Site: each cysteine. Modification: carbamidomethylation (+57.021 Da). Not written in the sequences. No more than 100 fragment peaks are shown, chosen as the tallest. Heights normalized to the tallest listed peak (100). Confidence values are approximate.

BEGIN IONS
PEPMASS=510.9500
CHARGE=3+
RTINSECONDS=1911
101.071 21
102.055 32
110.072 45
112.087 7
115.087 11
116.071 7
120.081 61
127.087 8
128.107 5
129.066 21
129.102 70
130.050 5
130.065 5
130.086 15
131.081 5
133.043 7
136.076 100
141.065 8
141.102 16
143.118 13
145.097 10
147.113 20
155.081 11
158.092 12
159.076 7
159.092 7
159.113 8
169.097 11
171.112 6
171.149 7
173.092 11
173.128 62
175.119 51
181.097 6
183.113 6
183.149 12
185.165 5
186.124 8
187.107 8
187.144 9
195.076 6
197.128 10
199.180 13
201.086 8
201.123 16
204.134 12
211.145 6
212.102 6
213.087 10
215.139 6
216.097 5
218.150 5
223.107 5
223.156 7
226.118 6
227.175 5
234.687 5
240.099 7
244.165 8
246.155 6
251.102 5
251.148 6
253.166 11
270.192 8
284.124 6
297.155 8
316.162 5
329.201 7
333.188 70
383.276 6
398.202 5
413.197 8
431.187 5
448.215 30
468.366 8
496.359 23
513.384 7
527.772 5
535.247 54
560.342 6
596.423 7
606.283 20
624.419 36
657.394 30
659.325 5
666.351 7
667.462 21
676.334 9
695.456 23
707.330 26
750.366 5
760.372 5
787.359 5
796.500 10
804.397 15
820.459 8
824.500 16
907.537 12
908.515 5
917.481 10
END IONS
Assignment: LRLLQAETASN(+0.98)SAR, probability 0.90
Molecular formula: C63H111N21O23; Theoretical neutral mass: 1529.8162 Da; Precursor error: +7.8 ppm; Share of listed intensity explained: 37%; Neutral mass: 1529.828 Da; Order not shown by the fragments: L1-R2
Fragment assignments:
- 101.071: immonium Q
- 102.055: immonium E
- 112.087: immonium R-NH3
- 127.087: b2-NH3++
- 158.092: y1-NH3
- 175.119: y1
- 216.097: y4-NH3++
- 246.155: y2
- 253.166: b2-NH3
- 270.192: b2
- 316.162: y3-NH3
- 333.188: y3
- 383.276: b3
- 431.187: y4-NH3
- 448.215: y4
- 468.366: a4
- 496.359: b4
- 535.247: y5
- 596.423: a5
- 606.283: y6
- 624.419: b5
- 667.462: a6
- 695.456: b6
- 707.330: y7
- 796.500: a7
- 824.500: b7
- 907.537: b8-H2O
- 908.515: b8-NH3

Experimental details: The origin of the sample is Homo sapiens. Recorded for this sample: material: peripheral blood mononuclear cells; treatment: untreated control; extract: nuclear proteins; method: Q Exactive LC-MS/MS. Digestion of the proteins employed trypsin. The peptide ions were fragmented by HCD.